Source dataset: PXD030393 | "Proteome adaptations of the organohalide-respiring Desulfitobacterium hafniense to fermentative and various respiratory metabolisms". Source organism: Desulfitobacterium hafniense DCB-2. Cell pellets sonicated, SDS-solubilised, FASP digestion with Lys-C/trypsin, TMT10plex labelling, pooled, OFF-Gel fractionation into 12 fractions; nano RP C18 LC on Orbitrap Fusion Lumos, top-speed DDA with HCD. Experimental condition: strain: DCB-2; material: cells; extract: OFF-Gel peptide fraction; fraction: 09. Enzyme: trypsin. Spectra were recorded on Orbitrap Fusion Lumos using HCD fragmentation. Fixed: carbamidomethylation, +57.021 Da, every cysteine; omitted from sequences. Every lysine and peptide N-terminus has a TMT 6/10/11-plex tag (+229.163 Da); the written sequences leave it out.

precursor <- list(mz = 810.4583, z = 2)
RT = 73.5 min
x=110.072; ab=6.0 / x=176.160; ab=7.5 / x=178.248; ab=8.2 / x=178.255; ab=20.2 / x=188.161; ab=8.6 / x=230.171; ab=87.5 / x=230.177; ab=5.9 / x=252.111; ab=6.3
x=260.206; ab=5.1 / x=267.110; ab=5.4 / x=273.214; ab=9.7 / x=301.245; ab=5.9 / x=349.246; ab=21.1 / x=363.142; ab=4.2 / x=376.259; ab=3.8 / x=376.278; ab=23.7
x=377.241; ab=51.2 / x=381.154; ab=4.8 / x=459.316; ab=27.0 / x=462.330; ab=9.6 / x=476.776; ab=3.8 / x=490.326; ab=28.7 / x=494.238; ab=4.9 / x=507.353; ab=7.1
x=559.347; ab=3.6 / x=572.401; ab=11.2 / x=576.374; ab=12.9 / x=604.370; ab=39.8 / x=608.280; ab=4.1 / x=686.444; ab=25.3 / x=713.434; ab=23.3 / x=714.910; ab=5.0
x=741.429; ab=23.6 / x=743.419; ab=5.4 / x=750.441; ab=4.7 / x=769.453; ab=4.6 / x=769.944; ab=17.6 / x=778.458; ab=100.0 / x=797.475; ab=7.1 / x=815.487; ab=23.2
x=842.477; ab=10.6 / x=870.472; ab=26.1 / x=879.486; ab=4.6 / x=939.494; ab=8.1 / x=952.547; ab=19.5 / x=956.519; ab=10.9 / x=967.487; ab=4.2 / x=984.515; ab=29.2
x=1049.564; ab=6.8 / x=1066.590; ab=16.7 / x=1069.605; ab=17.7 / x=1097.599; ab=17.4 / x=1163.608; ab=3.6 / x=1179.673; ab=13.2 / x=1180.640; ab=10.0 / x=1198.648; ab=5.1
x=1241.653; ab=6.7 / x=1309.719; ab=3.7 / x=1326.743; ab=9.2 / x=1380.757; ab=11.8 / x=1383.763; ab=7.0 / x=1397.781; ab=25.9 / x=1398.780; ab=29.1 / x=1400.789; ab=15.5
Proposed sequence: FLNHENLM[+15.9949]K
Conf.: 0.99
Close rivals: none found
Mods: oxidation on M8; Theoretical neutral mass: 1618.8907 Da; Residues whose order the peaks leave open: none
Assigned peaks: 110.07 [imm(H)]; 230.17 [tag ion]; 349.25 [a1]; 363.14 [internal NHE-H2O]; 376.28 [y1]; 377.24 [b1]; 381.15 [internal NHE]; 459.32 [y2-CH4SO]; 462.33 [a2]; 490.33 [b2]; 494.24 [internal LNHE]; 572.40 [y3-CH4SO]; 576.37 [a3]; 604.37 [b3]; 686.44 [y4-CH4SO]; 713.43 [a4]; 741.43 [b4]; 750.44 [y4]; 778.46 [p-CH4SO++]; 815.49 [y5-CH4SO]; 842.48 [a5]; 870.47 [b5]; 879.49 [y5]; 952.55 [y6-CH4SO]; 956.52 [a6]; 967.49 [b6-NH3]; 984.52 [b6]; 1066.59 [y7-CH4SO]; 1069.61 [a7]; 1097.60 [b7]; 1179.67 [y8-CH4SO]; 1180.64 [b8-CH4SO]